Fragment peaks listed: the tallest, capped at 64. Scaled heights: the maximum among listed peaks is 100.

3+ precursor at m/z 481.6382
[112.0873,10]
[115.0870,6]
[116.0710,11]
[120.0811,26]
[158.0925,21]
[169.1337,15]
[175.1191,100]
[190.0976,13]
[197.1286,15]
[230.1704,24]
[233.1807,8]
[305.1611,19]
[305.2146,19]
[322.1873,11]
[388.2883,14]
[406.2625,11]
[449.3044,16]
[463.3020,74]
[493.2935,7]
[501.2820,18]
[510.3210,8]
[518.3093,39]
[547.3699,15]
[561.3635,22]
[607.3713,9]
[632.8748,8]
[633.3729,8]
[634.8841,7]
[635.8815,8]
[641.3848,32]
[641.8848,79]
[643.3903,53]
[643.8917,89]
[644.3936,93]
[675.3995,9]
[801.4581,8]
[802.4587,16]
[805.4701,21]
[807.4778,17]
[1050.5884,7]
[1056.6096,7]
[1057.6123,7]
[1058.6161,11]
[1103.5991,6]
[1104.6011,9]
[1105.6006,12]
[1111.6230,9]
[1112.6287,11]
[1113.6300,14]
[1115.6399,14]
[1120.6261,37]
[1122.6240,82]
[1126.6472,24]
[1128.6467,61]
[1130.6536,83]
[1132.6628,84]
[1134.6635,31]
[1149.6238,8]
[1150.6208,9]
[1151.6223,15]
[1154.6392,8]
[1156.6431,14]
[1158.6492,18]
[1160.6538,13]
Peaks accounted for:
imm. R-NH3	112.0873
imm. F	120.0811
y_1-NH3+	158.0925
y_1+	175.1191
y_2-NH3+	305.1611
intact tag	305.2146
y_2+	322.1873
b_1+	406.2625
b_3++	463.3020
b_2+	493.2935
y_4-NH3+	501.2820
y_6-H2O++	510.3210
y_4+	518.3093
b_5++	561.3635
Proposed peptide: (+304.21)-TSK(+304.21)PVFR
Estimated probability: 0.98
Modified residues: a TMTpro tag on the N-terminus and a TMTpro tag on K3; Molecular formula: C54[13C]14H113N13[15N]4O16; Calculated mass: 1441.8902 Da; Explained intensity: 24%; Backbone bonds with an ion: 5 of 6; From protein: Transmembrane protein 126A (TMEM126A, Q9H061); Protein positions: 151-157; Precursor neutral mass: 1441.893 Da

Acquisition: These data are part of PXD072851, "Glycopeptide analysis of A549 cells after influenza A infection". Sample conditions: organism: Homo sapiens; influenza A virus; strain: A549; material: cells; fraction: F13. Peptides were produced with trypsin as the protease. The method of fragmentation was HCD.